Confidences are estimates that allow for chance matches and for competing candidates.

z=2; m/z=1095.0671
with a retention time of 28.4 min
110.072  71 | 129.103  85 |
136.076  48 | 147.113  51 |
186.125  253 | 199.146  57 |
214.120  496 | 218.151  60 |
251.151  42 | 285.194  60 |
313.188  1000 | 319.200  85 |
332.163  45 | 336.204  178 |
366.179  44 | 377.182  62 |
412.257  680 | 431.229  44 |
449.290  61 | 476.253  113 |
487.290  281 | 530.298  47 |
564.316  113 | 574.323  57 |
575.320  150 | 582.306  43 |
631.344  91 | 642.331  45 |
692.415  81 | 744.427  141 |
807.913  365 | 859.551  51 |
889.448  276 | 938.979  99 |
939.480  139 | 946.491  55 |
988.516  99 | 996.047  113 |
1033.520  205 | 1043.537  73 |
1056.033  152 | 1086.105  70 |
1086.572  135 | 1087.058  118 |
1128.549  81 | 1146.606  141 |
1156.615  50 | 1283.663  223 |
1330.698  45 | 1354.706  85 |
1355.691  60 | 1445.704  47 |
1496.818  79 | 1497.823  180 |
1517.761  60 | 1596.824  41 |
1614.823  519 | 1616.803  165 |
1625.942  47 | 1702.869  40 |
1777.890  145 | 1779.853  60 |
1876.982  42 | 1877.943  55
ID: NVVVYPYAHLSSDLGSPATAK (confidence 0.99)
Formula: C99H153N25O31; Theoretical neutral mass: 2188.1164 Da; Error: +1.5 ppm; Bonds covered: 18 of 20; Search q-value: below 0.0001; Organism: Methanococcus maripaludis; Neutral mass: 2188.120 Da
Peak identities:
- immonium H, 110.072
- y1-H2O, 129.103
- immonium Y, 136.076
- y1, 147.113
- a2, 186.125
- internal VV, 199.146
- b2, 214.120
- y2, 218.151
- internal HL, 251.151
- a3, 285.194
- b3, 313.188
- y3, 319.200
- internal PYA, 332.163
- b4, 412.257
- y5, 487.290
- y6, 574.323
- b5, 575.320
- internal PYAHL, 582.306
- y7, 631.344
- y13 2+, 642.331
- y8, 744.427
- y16 2+, 807.913
- y17 2+, 889.448
- y18 2+, 938.979
- y18 2+ 13C, 939.480
- y10, 946.491
- y19 2+, 988.516
- y11, 1033.520
- b9, 1043.537
- y12, 1146.606
- b10, 1156.615
- y13, 1283.663
- b12, 1330.698
- y14, 1354.706
- b13, 1445.704
- y15, 1517.761
- y16-H2O, 1596.824
- y16, 1614.823
- b16, 1702.869
- y17, 1777.890

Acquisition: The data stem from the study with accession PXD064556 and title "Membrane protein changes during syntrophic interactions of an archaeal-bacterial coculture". The study covers Nitratidesulfovibrio vulgaris str. Hildenborough and Methanococcus maripaludis S2. Recorded for this sample: material: whole cells; medium: CCMA medium, anaerobic, 37 °C; time: stationary phase. The protease here was trypsin. Instrument: Orbitrap Exploris 480 (fragmentation by HCD).